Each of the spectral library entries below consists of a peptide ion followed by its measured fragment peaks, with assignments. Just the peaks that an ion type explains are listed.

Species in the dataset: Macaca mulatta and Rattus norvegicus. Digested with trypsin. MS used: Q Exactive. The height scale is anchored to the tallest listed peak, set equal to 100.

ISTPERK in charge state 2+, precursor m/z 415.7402
60.045	3	imm(S)
70.066	17	imm(P)
74.060	14	imm(T)
84.045	10	imm(E-H2O)
84.081	14	imm(K-NH3)
86.097	100	imm(L/I)
102.055	5	imm(E)
129.102	11	y1-H2O
130.086	4	y1-NH3
147.112	8	y1
173.128	15	a2
183.113	7	b2-H2O
189.086	5	internal-ST
201.122	9	b2
265.157	9	y4++
284.159	7	b3-H2O
303.213	4	y2
306.675	16	y5-H2O++
315.682	8	y5++
432.255	2	y3
529.306	36	y4
630.354	17	y5
699.374	3	y6-H2O
717.386	25	y6
Assignment confidence: 0.99

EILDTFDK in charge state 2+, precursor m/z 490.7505
74.060	4	imm(T)
84.045	8	imm(E-H2O)
84.081	19	imm(K-NH3)
86.097	100	imm(L/I)
102.055	6	a1
120.081	13	imm(F)
129.102	27	y1-H2O
130.086	8	y1-NH3
147.112	15	y1
189.087	1	internal-DT-CO
201.123	4	internal-LD-CO
215.138	38	a2
217.081	4	internal-DT
221.128	1	internal-TF-CO
225.122	4	b2-H2O
229.118	8	internal-LD
243.132	5	b2
244.129	3	y2-H2O
249.123	1	internal-TF
262.139	21	y2
263.102	1	internal-FD
312.154	3	internal-LDT-H2O
330.164	5	internal-LDT
338.206	2	b3-H2O
346.137	3	internal-DTF-H2O
364.151	3	internal-DTF
409.206	11	y3
479.176	3	internal-DTFD
510.254	21	y4
607.269	6	y5-H2O
625.280	33	y5
720.360	1	y6-H2O
738.364	25	y6
Assignment confidence: 0.99

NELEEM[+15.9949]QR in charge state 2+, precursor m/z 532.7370
84.045	41	imm(E-H2O)
86.097	100	imm(L/I)
87.056	6	a1
101.071	32	imm(Q)
102.055	49	imm(E)
175.119	37	y1
216.097	41	a2
226.081	17	b2-H2O
244.092	42	b2
303.175	6	y2
357.176	20	b3
450.212	9	y3
579.255	26	y4
644.299	33	y5-CH4SO
708.292	31	y5
757.378	40	y6-CH4SO
821.377	32	y6
Assignment confidence: 0.99

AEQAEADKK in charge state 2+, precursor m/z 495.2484
84.045	36	imm(E-H2O)
84.081	41	imm(K-NH3)
101.071	57	imm(Q)
102.055	34	imm(E)
129.102	93	y1-H2O
130.086	11	y1-NH3
147.113	34	y1
173.091	100	a2
201.086	64	b2
257.196	8	y2-H2O
275.206	60	y2
329.143	14	b3
386.204	8	y7-H2O++
386.695	11	y7-NH3++
390.234	9	y3
450.723	11	y8-H2O++
461.271	22	y4
590.318	8	y5
661.348	54	y6
772.380	39	y7-NH3
789.406	25	y7
Assignment confidence: 0.99

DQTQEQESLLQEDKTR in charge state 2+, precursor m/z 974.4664
244.092	47	b2
276.164	24	y2
345.142	26	b3
776.390	76	y6
889.471	32	y7
1089.591	100	y9
1218.624	36	y10
1219.633	37	y10 M+1
1346.696	92	y11
1475.729	51	y12
Assignment confidence: 0.99

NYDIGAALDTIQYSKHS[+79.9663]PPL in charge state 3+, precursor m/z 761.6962
200.102	13	internal-GAA
201.121	15	internal-DI-CO
217.080	7	internal-DT
229.118	10	internal-DI
229.153	31	y2
250.117	100	a2
261.086	36	b2-NH3
278.112	75	b2
286.137	11	internal-DIG
300.153	6	internal-ALD
313.184	9	internal-IGAA
326.205	89	y3
357.175	12	internal-DIGA
375.126	8	b3-H2O
376.111	14	b3-NH3
393.138	65	b3
395.226	13	y4-H3PO4
532.287	13	y5-H3PO4
630.259	10	y5
747.401	8	y7-H3PO4
758.352	10	y6
840.438	11	y16-H3PO4++
845.390	17	y7
889.420	13	y16++
910.478	14	y8-H3PO4
945.963	6	y17++
954.495	6	y18-H3PO4++
1003.476	7	y18++
1008.449	21	y8
1038.527	14	y9-H3PO4
1119.479	17	y9-NH3
1151.601	8	y10-H3PO4
1249.588	7	y10
1252.656	6	y11-H3PO4
1350.630	11	y11
1367.686	12	y12-H3PO4
1465.649	8	y12
Assignment confidence: 0.99